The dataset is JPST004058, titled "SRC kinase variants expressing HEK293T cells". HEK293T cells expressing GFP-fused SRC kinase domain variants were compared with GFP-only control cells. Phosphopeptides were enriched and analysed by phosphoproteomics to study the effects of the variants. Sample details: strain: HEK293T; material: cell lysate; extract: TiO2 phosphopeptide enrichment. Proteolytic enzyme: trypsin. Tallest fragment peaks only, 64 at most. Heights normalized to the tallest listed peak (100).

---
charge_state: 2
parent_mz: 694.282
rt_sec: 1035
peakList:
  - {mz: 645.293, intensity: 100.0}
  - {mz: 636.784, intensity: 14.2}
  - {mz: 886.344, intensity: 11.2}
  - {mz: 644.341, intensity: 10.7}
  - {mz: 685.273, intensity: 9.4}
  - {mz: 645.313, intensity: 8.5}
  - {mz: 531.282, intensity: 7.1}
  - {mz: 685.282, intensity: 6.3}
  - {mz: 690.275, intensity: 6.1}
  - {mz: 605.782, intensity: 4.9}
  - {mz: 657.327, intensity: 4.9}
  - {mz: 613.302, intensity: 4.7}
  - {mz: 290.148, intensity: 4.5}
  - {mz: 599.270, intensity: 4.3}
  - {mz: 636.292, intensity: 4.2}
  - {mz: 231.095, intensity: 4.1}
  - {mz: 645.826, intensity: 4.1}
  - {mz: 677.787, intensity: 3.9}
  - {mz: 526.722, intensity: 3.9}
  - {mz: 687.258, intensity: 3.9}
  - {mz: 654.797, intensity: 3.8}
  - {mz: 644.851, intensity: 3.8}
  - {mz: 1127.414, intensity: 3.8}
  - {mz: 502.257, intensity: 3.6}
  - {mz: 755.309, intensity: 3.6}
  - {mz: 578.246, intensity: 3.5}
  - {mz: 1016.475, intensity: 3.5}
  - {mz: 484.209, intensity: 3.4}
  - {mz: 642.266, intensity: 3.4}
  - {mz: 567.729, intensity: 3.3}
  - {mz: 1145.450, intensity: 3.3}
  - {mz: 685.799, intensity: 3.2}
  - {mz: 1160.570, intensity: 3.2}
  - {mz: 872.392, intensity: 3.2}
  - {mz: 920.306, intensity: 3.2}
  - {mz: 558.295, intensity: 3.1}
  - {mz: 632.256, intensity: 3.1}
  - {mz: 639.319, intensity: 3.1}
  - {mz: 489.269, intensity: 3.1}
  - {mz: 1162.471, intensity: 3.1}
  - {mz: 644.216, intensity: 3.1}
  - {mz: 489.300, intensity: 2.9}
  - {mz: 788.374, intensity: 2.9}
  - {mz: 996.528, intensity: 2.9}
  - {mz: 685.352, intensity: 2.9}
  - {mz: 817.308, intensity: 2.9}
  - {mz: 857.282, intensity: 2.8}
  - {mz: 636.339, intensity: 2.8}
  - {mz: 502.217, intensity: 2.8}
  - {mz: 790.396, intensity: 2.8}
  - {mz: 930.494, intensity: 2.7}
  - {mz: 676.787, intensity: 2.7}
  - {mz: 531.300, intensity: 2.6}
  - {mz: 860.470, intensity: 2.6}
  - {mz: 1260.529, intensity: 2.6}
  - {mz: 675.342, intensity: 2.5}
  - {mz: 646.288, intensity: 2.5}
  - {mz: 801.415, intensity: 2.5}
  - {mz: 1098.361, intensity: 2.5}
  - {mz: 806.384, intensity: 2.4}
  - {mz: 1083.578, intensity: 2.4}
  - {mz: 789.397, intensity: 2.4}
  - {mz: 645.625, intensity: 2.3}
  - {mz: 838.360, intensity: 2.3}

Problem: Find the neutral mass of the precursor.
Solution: Subtract 1.00728 from the m/z and multiply the result by 2: 1386.549 Da.

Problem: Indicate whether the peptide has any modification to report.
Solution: Yes, phosphorylation on S7.

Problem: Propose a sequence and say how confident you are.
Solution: KDEEMGS(+79.97)LQDR (99%)

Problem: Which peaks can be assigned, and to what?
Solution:
290.15	y2
484.21	b4-H2O
502.22	b4
531.28	y4
645.29	p-H3PO4++
657.33	y6-H3PO4
685.27	p-H2O++
690.28	b6
755.31	y6
788.37	y7-H3PO4
857.28	b7
872.39	b8-H3PO4
886.34	y7
1127.41	y9-NH3